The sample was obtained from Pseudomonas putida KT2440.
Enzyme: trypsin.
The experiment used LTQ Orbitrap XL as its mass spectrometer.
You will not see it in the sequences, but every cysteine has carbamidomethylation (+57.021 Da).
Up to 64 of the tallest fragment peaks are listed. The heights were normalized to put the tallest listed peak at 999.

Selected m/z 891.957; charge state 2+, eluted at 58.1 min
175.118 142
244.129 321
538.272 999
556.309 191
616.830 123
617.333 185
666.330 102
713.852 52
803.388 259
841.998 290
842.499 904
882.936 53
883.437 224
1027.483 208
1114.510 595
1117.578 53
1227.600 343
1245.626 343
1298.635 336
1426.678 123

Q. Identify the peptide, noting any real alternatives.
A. {"SGVIQAISSHHQPHER": "high"}

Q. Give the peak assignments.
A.
- 175.118: y1
- 244.129: b3
- 538.272: y4
- 556.309: b6
- 666.330: y5
- 713.852: y12^2
- 803.388: y6
- 882.936: prec-18^2
- 883.437: prec-17^2
- 1027.483: y8
- 1114.510: y9
- 1117.578: b11
- 1227.600: y10
- 1245.626: b12
- 1298.635: y11
- 1426.678: y12

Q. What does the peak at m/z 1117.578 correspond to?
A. m/z 1117.578 is identified as b11, representing the first 11 residues (SGVIQAISSHH), charge 1+.